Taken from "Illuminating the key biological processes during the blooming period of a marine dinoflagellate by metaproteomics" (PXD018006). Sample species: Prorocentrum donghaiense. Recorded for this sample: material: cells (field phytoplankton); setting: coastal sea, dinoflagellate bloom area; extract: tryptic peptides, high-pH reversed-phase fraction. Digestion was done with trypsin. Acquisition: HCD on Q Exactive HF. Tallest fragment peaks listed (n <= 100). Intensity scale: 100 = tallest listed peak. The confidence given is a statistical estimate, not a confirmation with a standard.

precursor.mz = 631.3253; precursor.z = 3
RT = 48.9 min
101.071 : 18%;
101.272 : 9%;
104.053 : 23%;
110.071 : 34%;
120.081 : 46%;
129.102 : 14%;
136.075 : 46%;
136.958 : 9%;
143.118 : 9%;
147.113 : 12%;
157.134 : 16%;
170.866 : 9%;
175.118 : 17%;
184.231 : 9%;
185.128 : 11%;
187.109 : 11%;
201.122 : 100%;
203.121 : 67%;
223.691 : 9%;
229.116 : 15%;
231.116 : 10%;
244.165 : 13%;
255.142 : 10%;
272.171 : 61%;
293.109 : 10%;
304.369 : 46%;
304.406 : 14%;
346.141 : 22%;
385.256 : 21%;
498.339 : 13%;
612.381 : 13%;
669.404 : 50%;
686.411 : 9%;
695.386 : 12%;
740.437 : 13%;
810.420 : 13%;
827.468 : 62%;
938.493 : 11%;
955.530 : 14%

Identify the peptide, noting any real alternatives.
MVDLYESVQSAGNILPR [confident]

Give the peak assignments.
internal-DL-CO 201.122
a_2 203.121
y_8 827.468
y_2 272.171
y_6 669.404
immonium Y 136.075
immonium M 104.053
b_3 346.141
y_3 385.256
immonium Q 101.071
y_1 175.118
internal-DL 229.116
y_9 955.530
y_7 740.437
y_5 612.381
y_4 498.339
y_9-NH3 938.493
internal-SV 187.109
b_2 231.116
y_2-NH3 255.142

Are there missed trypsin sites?
The peptide contains none.

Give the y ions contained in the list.
y1, y2, y3, y4, y5, y6, y7, y8 and y9.

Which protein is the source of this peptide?
Uncharacterized protein (PCOR1329_LOCUS442, A0ABN9P9J2, Prorocentrum cordatum), residues 422 to 438.

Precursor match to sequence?
Calculated m/z: 631.3243; error: +1.6 ppm.